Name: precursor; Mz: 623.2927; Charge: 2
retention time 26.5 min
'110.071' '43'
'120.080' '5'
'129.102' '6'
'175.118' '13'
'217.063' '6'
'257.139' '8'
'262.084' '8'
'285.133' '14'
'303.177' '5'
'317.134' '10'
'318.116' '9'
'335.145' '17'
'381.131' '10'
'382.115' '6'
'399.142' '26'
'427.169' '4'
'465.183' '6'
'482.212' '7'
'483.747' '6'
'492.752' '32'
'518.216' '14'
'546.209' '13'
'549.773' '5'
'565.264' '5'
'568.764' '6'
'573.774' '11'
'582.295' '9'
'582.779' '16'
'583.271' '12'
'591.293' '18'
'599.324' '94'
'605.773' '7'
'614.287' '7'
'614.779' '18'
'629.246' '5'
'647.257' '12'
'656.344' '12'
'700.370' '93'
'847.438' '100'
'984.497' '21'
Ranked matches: {"M(ox)NHFTPAQQR": "confident"}
Formula: C52H80N18O16S
Explained intensity: 85%
Cleavages seen: 7 of 9
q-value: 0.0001
Protein: Probable queuosine precursor transporter (VC_2706, Q9KNM6)
Organism: Vibrio cholerae
Measured neutral mass: 1244.571 Da
Order not fixed by the main ion series: P6-Q8
Assigned peaks: 110.071 -> imm H, 120.080 -> imm F, 175.118 -> y1, 257.139 -> internal HF-28, 262.084 -> b2, 285.133 -> internal HF, 303.177 -> y2, 335.145 -> b3-64, 381.131 -> b3-18, 382.115 -> b3-17, 399.142 -> b3, 482.212 -> b4-64, 483.747 -> y8-18^2+, 492.752 -> y8^2+, 518.216 -> a4, 546.209 -> b4, 549.773 -> y9^2+, 582.295 -> y5-17, 591.293 -> prec-64^2+, 599.324 -> y5, 614.287 -> prec-18^2+, 614.779 -> prec-17^2+, 629.246 -> b5-18, 647.257 -> b5, 700.370 -> y6, 847.438 -> y7, 984.497 -> y8

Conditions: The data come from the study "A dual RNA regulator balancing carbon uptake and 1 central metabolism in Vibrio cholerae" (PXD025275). The sample material stems from Vibrio cholerae O1 biovar El Tor str. N16961. Recorded for this sample: material: cell lysate immunoprecipitate; genotype: wild type with SPA-tagged vcdP over-expression plasmid; treatment: anti-FLAG pull-down; medium: LB; time: mid-log phase. Proteins were proteolysed with trypsin. Instrument: Q Exactive Plus; fragmentation: HCD.